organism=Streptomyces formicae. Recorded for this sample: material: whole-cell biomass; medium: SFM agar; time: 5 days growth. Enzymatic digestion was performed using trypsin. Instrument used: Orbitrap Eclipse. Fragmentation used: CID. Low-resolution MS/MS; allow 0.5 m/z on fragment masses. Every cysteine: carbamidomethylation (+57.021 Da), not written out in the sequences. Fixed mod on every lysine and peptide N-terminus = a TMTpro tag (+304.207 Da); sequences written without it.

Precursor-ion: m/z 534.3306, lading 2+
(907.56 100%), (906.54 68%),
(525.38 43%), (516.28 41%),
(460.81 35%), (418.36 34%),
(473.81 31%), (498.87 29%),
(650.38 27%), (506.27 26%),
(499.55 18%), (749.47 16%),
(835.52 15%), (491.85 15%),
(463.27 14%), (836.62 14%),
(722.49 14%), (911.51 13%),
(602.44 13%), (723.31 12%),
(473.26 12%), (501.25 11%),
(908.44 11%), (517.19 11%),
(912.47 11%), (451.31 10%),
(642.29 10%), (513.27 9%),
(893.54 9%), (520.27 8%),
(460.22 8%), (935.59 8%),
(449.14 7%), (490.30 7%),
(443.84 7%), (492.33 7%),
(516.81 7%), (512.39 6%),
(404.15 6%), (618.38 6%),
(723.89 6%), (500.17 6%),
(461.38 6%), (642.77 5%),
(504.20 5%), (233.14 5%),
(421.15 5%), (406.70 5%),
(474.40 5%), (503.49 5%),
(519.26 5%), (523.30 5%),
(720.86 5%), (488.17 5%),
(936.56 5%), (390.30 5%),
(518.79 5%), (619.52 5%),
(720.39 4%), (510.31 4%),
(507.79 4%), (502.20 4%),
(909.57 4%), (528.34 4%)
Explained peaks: y6 (650.38) | b1 (418.36) | b3 (602.44) | b4 (749.47) | b6 (893.54) | y4-NH3 (449.14) | y5-H2O (519.26) | y5-NH3 (520.27) | a1 (390.30) | a2 (503.49) | precursor-H2O²⁺ (525.38)
Top candidate: ILAFSGR, highly likely, 95%
Modifications: only the fixed ones
Formula: C43[13C]7H83N11[15N]2O12
Calculated monoisotopic mass: 1066.6460 Da
Precursor mass error: +0.6 ppm
Bonds covered: 4 of 6
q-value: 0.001
From protein: Putative DNA-binding protein (KY5_7737, A0A291QMU8)
Residues: 168-174
Precursor neutral mass: 1066.647 Da